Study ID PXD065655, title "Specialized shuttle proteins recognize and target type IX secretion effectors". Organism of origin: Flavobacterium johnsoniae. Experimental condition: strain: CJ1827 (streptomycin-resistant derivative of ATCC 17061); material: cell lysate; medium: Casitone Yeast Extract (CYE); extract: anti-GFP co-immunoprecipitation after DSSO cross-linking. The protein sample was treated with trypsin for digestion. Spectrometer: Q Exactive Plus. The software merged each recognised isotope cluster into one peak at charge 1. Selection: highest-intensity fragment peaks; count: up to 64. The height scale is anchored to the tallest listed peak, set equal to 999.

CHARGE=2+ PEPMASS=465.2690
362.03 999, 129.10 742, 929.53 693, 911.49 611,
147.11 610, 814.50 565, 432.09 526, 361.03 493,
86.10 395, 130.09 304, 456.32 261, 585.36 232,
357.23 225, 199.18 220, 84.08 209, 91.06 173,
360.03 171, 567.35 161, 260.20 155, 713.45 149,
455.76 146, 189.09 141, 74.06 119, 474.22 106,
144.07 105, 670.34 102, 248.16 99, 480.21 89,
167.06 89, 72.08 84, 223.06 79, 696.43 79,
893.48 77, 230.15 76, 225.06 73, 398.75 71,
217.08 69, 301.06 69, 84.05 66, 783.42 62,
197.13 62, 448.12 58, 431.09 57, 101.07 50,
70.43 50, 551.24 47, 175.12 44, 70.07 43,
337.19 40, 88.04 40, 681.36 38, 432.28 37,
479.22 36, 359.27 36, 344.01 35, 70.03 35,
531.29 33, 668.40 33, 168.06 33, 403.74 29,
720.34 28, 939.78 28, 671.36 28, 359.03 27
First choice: DTKEPVIK
Chance of being right: 99%
Lower-ranked matches: none in contention
Modified residues: none
Calculated mass: 928.5229 Da
Error: +0.5 ppm
Cleavages seen: 7 of 7
Source protein: Small ribosomal subunit protein uS8 (rpsH, A5FN07)
Observed mass: 928.523 Da
Order taken from the database: none
Assignments: 70.07: imm. P | 72.08: imm. V | 74.06: imm. T | 84.05: imm. E-H2O | 84.08: imm. K-NH3 | 86.10: imm. L/I | 88.04: a1 | 129.10: y1-H2O | 130.09: y1-NH3 | 147.11: y1 | 189.09: a2 | 217.08: b2 | 260.20: y2 | 357.23: y6++ | 359.27: y3 | 398.75: y7-H2O++ | 456.32: y4 | 474.22: b4 | 567.35: y5-H2O | 585.36: y5 | 670.34: b6 | 696.43: y6-NH3 | 713.45: y6 | 783.42: b7 | 814.50: y7 | 929.53: prec